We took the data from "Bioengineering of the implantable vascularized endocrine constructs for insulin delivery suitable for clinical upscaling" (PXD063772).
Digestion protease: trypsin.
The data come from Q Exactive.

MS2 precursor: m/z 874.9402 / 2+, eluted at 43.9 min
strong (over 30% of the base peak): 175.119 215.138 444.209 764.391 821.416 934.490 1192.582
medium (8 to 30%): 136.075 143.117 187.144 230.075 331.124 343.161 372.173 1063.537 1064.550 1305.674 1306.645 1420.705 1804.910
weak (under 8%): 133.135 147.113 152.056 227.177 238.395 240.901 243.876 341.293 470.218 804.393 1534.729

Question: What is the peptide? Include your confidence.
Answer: LTNDIEELGPYTLDR
Estimated confidence: 99%

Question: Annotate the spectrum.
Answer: y1 (175.12) | y6 (764.39) | y7 (821.42) | y8 (934.49) | y9 (1063.54) | y10 (1192.58) | y11 (1305.67) | y12 (1420.71) | y13 (1534.73) | b2 (215.14) | b4 (444.21) | y7-NH3 (804.39) | a2 (187.14) | ND internal (230.08) | TND internal (331.12) | NDI internal (343.16) | IEE internal (372.17) | imm. Y (136.08)